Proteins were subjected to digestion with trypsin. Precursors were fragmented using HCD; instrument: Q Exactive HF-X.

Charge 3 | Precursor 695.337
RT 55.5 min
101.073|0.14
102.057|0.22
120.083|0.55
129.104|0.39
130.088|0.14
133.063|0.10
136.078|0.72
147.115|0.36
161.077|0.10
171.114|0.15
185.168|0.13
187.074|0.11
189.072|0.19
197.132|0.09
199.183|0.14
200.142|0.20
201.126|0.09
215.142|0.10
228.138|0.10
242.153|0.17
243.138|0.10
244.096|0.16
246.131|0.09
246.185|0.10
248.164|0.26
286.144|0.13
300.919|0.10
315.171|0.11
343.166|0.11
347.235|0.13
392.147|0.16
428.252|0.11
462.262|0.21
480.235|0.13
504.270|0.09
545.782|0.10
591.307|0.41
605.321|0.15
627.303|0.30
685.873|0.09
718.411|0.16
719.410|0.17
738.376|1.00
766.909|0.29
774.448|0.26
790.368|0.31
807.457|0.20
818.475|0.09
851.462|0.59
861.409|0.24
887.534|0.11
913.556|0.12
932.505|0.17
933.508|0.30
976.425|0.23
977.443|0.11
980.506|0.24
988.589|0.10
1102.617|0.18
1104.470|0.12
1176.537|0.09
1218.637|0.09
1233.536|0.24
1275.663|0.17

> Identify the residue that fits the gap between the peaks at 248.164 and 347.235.
A gap of 99.071 fits valine (V), residue mass 99.068.

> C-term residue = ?
It is lysine (K).

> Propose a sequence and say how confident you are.
#1 KMGYFYADQELFEDVTK 99%

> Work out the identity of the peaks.
101.073 imm Q, 102.057 imm E, 120.083 imm F, 129.104 y1-H2O, 130.088 y1-NH3, 136.078 imm Y, 147.115 y1, 161.077 int MG-CO, 187.074 int AD, 189.072 int MG, 201.126 int VT, 215.142 int EL-CO, 243.138 int EL, 244.096 int DQ, 248.164 y2, 347.235 y3, 392.147 int FED, 462.262 y4, 480.235 b4, 545.782 y9-H2O++, 591.307 y5, 627.303 b5, 738.376 y6, 790.368 b6, 851.462 y7, 861.409 b7, 980.506 y8, 1233.536 b10

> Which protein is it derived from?
Deoxyguanosinetriphosphate triphosphohydrolase (CKN69_04815, A0A7Z8D1G7, Carnobacterium divergens), residues 212 to 228.